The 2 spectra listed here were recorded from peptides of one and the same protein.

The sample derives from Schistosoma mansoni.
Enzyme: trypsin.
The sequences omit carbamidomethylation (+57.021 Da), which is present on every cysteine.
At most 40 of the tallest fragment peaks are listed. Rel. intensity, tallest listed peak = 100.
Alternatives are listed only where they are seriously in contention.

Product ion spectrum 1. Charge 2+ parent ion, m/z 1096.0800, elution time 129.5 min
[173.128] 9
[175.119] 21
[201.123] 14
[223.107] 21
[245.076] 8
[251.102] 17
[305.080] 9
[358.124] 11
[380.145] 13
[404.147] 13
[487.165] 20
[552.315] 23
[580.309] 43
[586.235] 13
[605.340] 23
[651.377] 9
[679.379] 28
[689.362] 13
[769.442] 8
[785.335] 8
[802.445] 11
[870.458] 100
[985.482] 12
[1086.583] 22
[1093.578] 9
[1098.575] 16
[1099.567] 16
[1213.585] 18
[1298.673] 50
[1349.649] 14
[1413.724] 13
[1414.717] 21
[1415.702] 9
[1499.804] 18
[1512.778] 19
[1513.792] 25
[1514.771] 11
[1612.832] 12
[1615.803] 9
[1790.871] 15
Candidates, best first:
1. SLLEHVVSLDIDHQPAYVR - 99%
Fragment annotation: [(173.128, "a2"), (175.119, "y1"), (201.123, "b2"), (552.315, "a5"), (580.309, "b5"), (605.340, "y5"), (651.377, "a6"), (679.379, "b6"), (870.458, "y7"), (985.482, "y8"), (1093.578, "b10"), (1098.575, "y9"), (1213.585, "y10"), (1413.724, "y12"), (1414.717, "y12 M+1"), (1512.778, "y13"), (1513.792, "y13 M+1")]

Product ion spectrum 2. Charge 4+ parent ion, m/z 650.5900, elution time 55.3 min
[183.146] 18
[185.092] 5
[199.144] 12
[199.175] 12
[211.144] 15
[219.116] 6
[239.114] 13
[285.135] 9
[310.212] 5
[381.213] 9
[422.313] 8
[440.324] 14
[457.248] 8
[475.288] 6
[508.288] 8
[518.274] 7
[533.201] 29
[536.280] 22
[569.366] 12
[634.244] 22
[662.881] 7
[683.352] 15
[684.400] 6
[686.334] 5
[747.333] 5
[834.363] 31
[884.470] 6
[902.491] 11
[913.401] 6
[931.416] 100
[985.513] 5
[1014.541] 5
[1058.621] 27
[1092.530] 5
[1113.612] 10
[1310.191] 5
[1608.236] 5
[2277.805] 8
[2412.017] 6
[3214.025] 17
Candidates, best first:
1. VVKLEDAETKPIVM(+15.99)VPSITHFDD - 99%
Fragment annotation: [(185.092, "internal PS"), (199.144, "b2"), (211.144, "internal PI"), (239.114, "internal TH"), (285.135, "internal HF"), (310.212, "b3-NH3"), (422.313, "b4-H2O"), (440.324, "b4"), (457.248, "internal PIVM(+15.99)"), (533.201, "y4"), (536.280, "internal PSITH"), (569.366, "b5"), (634.244, "y5"), (683.352, "internal PSITHF"), (684.400, "b6"), (686.334, "y12-H2O²⁺"), (747.333, "y6"), (834.363, "y7"), (884.470, "b8"), (913.401, "y8-H2O"), (931.416, "y8"), (985.513, "b9"), (1113.612, "b10")]

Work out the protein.
Pyruvate kinase (A0A3Q0KH21).

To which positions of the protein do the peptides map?
SLLEHVVSLDIDHQPAYVR (40-58), VVKLEDAETKPIVMVPSITHFDD (539-561).

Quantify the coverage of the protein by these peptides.
That is 42 of 561 residues, so 7%.